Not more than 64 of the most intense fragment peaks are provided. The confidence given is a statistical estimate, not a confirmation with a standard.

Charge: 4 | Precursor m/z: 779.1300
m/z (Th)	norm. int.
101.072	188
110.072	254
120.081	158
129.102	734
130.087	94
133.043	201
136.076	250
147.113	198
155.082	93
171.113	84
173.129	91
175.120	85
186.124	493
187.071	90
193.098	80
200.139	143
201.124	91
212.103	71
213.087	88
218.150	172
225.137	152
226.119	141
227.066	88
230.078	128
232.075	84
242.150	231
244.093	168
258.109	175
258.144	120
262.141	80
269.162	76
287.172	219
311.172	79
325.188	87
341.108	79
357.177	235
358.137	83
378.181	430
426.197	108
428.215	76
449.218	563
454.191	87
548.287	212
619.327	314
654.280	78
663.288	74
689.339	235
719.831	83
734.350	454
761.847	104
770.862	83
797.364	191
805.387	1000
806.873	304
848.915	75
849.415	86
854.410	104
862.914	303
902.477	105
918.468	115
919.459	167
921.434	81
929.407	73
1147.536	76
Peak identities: 147.113 [y1]; 218.150 [y2]; 378.181 [y3]; 449.218 [y4]; 548.287 [y5]; 619.327 [y6]; 734.350 [y7]; 805.387 [y8]; 918.468 [y9]; 1147.536 [y11]; 186.124 [b2]; 287.172 [b3]; 862.914 [b17^2]; 919.459 [b18^2]; 129.102 [y1-H2O]; 130.087 [y1-NH3]; 200.139 [y2-H2O]; 201.124 [y2-NH3]; 269.162 [b3-H2O]; 761.847 [b15-H2O^2]; 797.364 [b16-H2O^2]; 854.410 [b17-NH3^2]; 155.082 [int. PG]; 171.113 [int. AV]; 187.071 [int. AD]; 226.119 [int. PGA]; 230.078 [int. DN]; 232.075 [int. AC[Carbamidomethyl]]; 242.150 [int. LQ]; 244.093 [int. QD]; 258.109 [int. ADA]; 325.188 [int. PGAV]; 357.177 [int. LQD]; 358.137 [int. QDN]; 101.072 [imm Q]; 110.072 [imm H]; 133.043 [imm C(cam)]
Top candidate: GKTPGAVNAC[Carbamidomethyl]HLSC[Carbamidomethyl]SALLQDNIADAVAC[Carbamidomethyl]AK at M+1 (prob. 0.90)
Mods: carbamidomethylation on C10, carbamidomethylation on C14 and carbamidomethylation on C28
Elemental formula: C128H214N40O44S3
Monoisotopic mass: 3111.4900 Da
Protein's organism: Homo sapiens
Precursor neutral mass: 3112.491 Da (M+1 peak)
Order taken from the database: G1-K2, P4-L17, D20-N21

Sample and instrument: The biological source of the sample is Homo sapiens. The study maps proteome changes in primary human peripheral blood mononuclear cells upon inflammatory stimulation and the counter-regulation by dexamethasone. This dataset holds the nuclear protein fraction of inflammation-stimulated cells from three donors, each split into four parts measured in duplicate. The sample: material: peripheral blood mononuclear cells; treatment: inflammatory stimulation; extract: nuclear proteins; method: Q Exactive LC-MS/MS. How were the ions fragmented? By HCD.